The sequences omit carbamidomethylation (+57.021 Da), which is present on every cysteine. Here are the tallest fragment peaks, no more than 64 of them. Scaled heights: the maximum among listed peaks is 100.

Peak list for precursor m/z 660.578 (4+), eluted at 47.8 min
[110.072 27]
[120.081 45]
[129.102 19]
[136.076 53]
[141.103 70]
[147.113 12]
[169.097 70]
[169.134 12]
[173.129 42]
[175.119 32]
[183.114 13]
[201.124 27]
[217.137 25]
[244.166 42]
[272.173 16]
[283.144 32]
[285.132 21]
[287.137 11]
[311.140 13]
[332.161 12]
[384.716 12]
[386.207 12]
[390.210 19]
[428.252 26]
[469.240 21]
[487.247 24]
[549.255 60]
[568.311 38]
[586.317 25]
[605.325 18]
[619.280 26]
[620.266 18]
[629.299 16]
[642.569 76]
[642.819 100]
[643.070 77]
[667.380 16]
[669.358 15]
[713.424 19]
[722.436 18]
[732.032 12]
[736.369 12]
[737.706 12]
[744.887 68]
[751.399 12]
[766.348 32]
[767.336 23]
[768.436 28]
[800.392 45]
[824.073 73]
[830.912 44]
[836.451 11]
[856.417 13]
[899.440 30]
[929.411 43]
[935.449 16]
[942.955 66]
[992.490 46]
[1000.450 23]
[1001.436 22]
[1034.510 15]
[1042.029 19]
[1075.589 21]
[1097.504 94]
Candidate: APAGMQVVSHGDERPAWLMSETLR at M+1 (very likely, 90%)
Matched intensity: 45%
Bonds covered: 13 of 23
Taxon: Homo sapiens
Peaks accounted for: 642.82 y23++++ 13C | 643.07 y23++++ 13C2 | 642.57 y23++++ | 824.07 y22+++ | 169.10 b2+ | 141.10 a2+ | 744.89 y12++ | 942.96 y16++ | 992.49 y17++ | 800.39 y21+++ | 830.91 y14++ | 175.12 y1+ | 899.44 y15++ | 110.07 H immonium | 1042.03 y18++ | 605.33 y5+ | 856.42 y23+++ | 736.37 y6+ | 737.71 y19+++

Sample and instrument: Sample organism: Homo sapiens. The enzyme used for digestion was trypsin. Precursors were fragmented using HCD.